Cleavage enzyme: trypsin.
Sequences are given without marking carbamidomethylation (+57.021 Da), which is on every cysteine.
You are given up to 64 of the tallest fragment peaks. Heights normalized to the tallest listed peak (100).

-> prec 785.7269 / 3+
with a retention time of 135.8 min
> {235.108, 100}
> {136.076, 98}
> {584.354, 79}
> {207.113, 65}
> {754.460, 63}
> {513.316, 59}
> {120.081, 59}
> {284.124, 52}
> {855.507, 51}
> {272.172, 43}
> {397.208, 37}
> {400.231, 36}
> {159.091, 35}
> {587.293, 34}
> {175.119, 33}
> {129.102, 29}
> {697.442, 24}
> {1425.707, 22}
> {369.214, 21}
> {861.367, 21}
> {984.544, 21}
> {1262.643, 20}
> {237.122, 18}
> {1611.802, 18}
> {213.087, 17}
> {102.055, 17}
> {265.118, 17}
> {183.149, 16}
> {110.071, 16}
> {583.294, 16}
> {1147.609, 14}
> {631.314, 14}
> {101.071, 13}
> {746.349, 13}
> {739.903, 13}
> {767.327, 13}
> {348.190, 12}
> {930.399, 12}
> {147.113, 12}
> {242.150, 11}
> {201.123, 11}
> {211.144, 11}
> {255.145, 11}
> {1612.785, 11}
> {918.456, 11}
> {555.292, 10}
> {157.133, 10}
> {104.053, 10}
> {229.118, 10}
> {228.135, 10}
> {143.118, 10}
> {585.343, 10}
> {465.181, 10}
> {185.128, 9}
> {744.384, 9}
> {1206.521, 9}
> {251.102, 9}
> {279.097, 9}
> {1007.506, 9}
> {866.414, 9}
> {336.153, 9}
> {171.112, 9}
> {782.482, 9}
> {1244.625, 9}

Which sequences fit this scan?
* AYIPDAIWYDYETGLAIQPR, firm

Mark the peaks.
101.071 (imm. Q), 102.055 (imm. E), 136.076 (imm. Y), 143.118 (int(GL-CO)), 157.133 (int(AI-CO)), 159.091 (imm. W), 171.112 (int(GL)), 175.119 (y1), 183.149 (int(IP-CO)), 185.128 (int(AI)), 207.113 (a2), 211.144 (int(IP)), 213.087 (int(PD)), 235.108 (b2), 242.150 (int(IQ)), 251.102 (int(YD-CO)), 255.145 (y2-NH3), 272.172 (y2), 279.097 (int(YD)), 284.124 (int(PDA)), 348.190 (b3), 369.214 (y7-NH3++), 397.208 (int(IPDA)), 400.231 (y3), 465.181 (int(WYD)), 513.316 (y4), 583.294 (int(PDAIW)), 584.354 (y5), 631.314 (b6), 697.442 (y6), 744.384 (b7), 746.349 (int(PDAIWY)), 754.460 (y7), 855.507 (y8), 984.544 (y9), 1147.609 (y10), 1244.625 (y11-H2O), 1262.643 (y11), 1425.707 (y12), 1611.802 (y13)